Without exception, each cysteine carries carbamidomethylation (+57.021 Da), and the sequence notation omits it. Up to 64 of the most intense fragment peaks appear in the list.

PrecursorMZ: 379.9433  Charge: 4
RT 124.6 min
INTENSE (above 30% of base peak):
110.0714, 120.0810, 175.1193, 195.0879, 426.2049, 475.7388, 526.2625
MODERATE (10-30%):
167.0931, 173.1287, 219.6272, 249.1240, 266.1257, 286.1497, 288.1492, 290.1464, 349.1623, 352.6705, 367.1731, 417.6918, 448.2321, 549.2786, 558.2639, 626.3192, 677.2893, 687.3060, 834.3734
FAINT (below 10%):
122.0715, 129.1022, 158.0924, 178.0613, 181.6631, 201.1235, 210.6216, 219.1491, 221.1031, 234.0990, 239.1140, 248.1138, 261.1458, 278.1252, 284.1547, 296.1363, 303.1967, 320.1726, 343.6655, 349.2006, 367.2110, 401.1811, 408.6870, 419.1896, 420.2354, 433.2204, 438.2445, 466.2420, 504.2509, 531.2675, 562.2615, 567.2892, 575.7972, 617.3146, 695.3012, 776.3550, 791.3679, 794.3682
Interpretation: AGHTVTVFEREDR
Confidence: 0.99
Next best: -
Monoisotopic mass: 1515.7430 Da; Error: +0.7 ppm; Share of listed intensity explained: 80%; Bonds covered: 10 of 12; Protein: Glutamate synthase [NADPH] small chain (gltD, P9WN19); Species: Mycobacterium tuberculosis; Observed mass: 1515.744 Da; Residues whose order the peaks leave open: A1-H3
Labelled peaks: y1 175.1193, y2 290.1464, y3 419.1896, y4(2+) 288.1492, y5(2+) 352.6705, y6(2+) 426.2049, y7(2+) 475.7388, y8(2+) 526.2625, y9(2+) 575.7972, y10(2+) 626.3192, b3 266.1257, b4 367.1731, b5 466.2420, b6 567.2892, y1-NH3 158.0924, y3-H2O 401.1811, y4-NH3 558.2639, y5-NH3 687.3060, y5-H2O(2+) 343.6655, y6-NH3 834.3734, y6-NH3(2+) 417.6918, y10-H2O(2+) 617.3146, b3-H2O 248.1138, b4-H2O 349.1623, b5-H2O 448.2321, b6-H2O 549.2786, a5 438.2445, internal-GH-CO 167.0931, internal-TV-CO 173.1287, internal-GH 195.0879, internal-TV 201.1235, internal-HT-H2O 221.1031, internal-HT 239.1140, internal-GHT-H2O 278.1252, internal-ER 286.1497, internal-GHT 296.1363, internal-FER 433.2204, internal-FERE 562.2615, imm(H) 110.0714, imm(F) 120.0810

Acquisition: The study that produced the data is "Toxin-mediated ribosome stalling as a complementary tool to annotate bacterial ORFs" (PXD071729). Species of origin: Mycobacterium tuberculosis H37Rv. Digestion protease: trypsin. The peptides were measured on Orbitrap Eclipse.